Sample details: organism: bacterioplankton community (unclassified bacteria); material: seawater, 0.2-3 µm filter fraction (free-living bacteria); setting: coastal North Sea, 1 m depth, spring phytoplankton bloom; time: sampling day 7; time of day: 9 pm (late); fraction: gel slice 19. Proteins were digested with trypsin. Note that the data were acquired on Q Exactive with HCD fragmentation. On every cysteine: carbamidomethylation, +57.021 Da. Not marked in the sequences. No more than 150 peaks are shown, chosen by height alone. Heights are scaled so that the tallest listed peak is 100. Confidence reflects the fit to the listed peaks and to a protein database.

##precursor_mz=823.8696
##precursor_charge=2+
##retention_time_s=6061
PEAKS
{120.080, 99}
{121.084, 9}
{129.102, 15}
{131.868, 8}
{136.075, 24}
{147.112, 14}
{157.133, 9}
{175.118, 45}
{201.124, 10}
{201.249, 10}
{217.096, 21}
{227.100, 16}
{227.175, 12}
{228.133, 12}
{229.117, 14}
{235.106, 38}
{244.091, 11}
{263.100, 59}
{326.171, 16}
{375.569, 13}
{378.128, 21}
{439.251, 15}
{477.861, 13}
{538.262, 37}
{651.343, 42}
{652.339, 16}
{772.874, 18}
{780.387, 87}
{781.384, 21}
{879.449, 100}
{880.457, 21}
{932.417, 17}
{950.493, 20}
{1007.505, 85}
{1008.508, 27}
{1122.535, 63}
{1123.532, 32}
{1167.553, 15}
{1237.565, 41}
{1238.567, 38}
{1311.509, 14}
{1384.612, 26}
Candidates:
1. FDFDDGAVELYAER: 0.99
Chemical formula: C74H103N17O26
Theoretical neutral mass: 1645.7260 Da
Error: -0.8 ppm
Backbone bonds with an ion: 10 of 13
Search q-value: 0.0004
Measured neutral mass: 1645.725 Da
Peaks accounted for: 879.449 (y(7)); 120.080 (immonium F); 780.387 (y(6)); 1007.505 (y(9)); 1122.535 (y(10)); 263.100 (b(2)); 175.118 (y(1)); 651.343 (y(5)); 1237.565 (y(11)); 1238.567 (y(11) isotope); 235.106 (a(2)); 538.262 (y(4)); 1123.532 (y(10) isotope); 1008.508 (y(9) isotope); 1384.612 (y(12)); 136.075 (immonium Y); 378.128 (internal DFD); 880.457 (y(7) isotope); 781.384 (y(6) isotope); 950.493 (y(8)); 229.117 (internal VE); 228.133 (internal GAV); 244.091 (internal DGA); 201.124 (internal VE-28); 121.084 (immonium F isotope)